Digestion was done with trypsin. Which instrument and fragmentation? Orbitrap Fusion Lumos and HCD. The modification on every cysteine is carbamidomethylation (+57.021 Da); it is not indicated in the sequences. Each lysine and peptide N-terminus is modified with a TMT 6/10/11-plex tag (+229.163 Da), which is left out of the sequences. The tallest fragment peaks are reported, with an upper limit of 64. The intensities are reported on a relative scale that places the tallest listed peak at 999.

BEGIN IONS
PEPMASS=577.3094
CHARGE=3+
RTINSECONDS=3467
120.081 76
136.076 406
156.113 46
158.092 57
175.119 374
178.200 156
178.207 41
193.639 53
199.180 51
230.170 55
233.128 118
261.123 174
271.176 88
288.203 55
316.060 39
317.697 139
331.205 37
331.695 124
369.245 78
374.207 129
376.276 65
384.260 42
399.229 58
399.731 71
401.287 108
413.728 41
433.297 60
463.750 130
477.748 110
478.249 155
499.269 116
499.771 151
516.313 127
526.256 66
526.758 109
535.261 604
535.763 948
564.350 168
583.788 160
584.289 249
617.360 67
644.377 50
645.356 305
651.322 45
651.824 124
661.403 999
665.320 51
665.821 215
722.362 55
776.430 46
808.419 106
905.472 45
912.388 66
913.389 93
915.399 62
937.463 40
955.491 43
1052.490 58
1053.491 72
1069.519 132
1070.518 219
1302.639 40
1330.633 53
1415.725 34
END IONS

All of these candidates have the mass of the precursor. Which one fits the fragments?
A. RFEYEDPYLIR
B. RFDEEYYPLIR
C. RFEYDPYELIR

RFEYEDPYLIR, candidate A. The counts of b and y ions that match are 15 for A, 9 for B and 7 for C.

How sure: 0.99
Ions assigned:
ion	m/z
y5	661.40
b6(2+)	535.26
imm(Y)	136.08
y1	175.12
b3-NH3	645.36
int. PY	261.12
y4	564.35
b7(2+)	583.79
b6	1069.52
int. PYL	374.21
b2-NH3	516.31
b3(2+)	331.70
int. PY-CO	233.13
b5(2+)	477.75
y3	401.29
b4-NH3	808.42
y2-NH3	271.18
imm(F)	120.08
b6-NH3 isotope	1053.49
b6-H2O(2+)	526.26
b6-NH3	1052.49
y1-NH3	158.09
cleaved tag	230.17
y2	288.20
b1(2+)	193.64
b8(2+)	665.32
b3-H2O	644.38
y6	776.43
y7	905.47
y3-NH3	384.26
b5-NH3	937.46
y5(2+)	331.21